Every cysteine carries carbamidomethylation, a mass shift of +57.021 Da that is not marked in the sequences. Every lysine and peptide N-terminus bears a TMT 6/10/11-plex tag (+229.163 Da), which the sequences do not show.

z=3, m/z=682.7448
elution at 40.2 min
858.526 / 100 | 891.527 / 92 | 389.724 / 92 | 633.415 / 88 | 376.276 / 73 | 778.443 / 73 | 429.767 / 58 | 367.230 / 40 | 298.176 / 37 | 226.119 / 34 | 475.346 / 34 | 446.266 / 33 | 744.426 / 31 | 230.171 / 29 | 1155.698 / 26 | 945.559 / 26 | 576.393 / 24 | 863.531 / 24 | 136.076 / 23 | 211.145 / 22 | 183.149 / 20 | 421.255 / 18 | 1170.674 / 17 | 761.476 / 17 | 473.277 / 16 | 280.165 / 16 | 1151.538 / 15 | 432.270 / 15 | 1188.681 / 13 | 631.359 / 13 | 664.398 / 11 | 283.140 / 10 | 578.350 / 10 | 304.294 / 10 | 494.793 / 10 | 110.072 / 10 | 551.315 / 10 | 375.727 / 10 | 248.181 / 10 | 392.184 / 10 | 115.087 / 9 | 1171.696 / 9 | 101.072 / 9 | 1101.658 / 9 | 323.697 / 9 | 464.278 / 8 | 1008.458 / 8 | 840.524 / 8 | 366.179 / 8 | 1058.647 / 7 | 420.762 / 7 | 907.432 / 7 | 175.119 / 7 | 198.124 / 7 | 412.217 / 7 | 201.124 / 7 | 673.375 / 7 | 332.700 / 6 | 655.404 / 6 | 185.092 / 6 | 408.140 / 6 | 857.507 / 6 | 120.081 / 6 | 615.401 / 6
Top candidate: HPSLNIPLSPQGTVK - 0.99
Elemental formula: C87[13C]8H158N22[15N]2O25; Calculated monoisotopic mass: 2045.2039 Da; Matched intensity: 84%; Backbone bonds with an ion: 14 of 14; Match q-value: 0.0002; Source protein: Tapasin-related protein (Tapbpl, A6ILT2); Organism: Rattus norvegicus; Observed mass: 2045.213 Da; Order not shown by the fragments: none
Marked peaks:
376.276  y1 +K
475.346  y2 +V
576.393  y3 +T
633.415  y4 +G
761.476  y5 +Q
858.526  y6 +P
429.767  y6++
945.559  y7 +S
473.277  y7++
1058.647  y8 +L
1155.698  y9 +P
578.350  y9++
367.230  b1 +H
464.278  b2 +P
551.315  b3 +S
664.398  b4 +L
332.700  b4++
778.443  b5 +N
389.724  b5++
891.527  b6 +I
446.266  b6++
494.793  b7++ +P
1101.658  b8 +L
615.401  y4-H2O
840.524  y6-H2O
420.762  y6-H2O++
421.255  y6-NH3++
323.697  b4-H2O++
1170.674  b9-H2O
863.531  a6
183.149  internal-IP-CO
185.092  internal-PS
198.124  internal-PQ-CO
201.124  internal-SL
211.145  internal-IP
226.119  internal-PQ
280.165  internal-PSL-H2O
283.140  internal-PQG
298.176  internal-PSL
412.217  internal-PSLN
101.072  imm Q
110.072  imm H
230.171  cleaved tag

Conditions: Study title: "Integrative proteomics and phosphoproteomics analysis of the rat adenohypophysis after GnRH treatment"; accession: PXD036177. In terms of species, the sample is from Rattus norvegicus. The protein sample was treated with trypsin for digestion. Recorded with HCD fragmentation (instrument: Q Exactive HF).